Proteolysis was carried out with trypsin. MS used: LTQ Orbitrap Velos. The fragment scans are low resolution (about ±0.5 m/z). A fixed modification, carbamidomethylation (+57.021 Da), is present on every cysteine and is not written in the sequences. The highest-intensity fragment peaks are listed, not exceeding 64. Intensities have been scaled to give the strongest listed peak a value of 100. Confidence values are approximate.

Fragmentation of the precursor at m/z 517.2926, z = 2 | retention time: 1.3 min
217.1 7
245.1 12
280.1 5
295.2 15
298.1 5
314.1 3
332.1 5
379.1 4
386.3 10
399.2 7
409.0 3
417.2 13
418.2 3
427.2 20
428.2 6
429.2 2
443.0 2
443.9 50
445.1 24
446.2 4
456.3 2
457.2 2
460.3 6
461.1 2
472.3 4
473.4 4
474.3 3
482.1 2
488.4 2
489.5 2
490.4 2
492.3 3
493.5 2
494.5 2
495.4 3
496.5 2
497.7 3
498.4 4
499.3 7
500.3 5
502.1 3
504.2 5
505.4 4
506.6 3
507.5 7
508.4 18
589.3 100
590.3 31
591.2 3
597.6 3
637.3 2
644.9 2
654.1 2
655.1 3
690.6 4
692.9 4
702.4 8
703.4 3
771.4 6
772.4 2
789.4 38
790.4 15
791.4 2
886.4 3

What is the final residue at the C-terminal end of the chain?
Arginine, symbol R.

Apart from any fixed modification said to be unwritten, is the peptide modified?
No, none to report.

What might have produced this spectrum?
{"FPSLPIFGR": "almost certain"}

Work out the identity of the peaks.
| m/z | ion |
|---|---|
| 217.1 | a(2) |
| 245.1 | b(2) |
| 295.2 | y(5)^2 |
| 314.1 | b(3)-H2O |
| 332.1 | b(3) |
| 379.1 | y(3) |
| 386.3 | y(7)-H2O^2 |
| 417.2 | a(4) |
| 427.2 | b(4)-H2O |
| 428.2 | b(4)-H2O M+1 |
| 443.9 | y(8)^2 |
| 445.1 | b(4) |
| 446.2 | b(4) M+1 |
| 492.3 | y(4) |
| 508.4 | p-H2O^2 |
| 589.3 | y(5) |
| 590.3 | y(5) M+1 |
| 637.3 | b(6)-H2O |
| 702.4 | y(6) |
| 703.4 | y(6) M+1 |
| 771.4 | y(7)-H2O |
| 789.4 | y(7) |
| 790.4 | y(7) M+1 |
| 886.4 | y(8) |

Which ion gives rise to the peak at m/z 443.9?
The ion observed at m/z 443.9 is y(8)^2. It represents the last 8 residues (PSLPIFGR), charge 2+.

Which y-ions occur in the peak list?
y3, y4, y5, y6, y7 and y8.

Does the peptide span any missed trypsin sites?
Zero.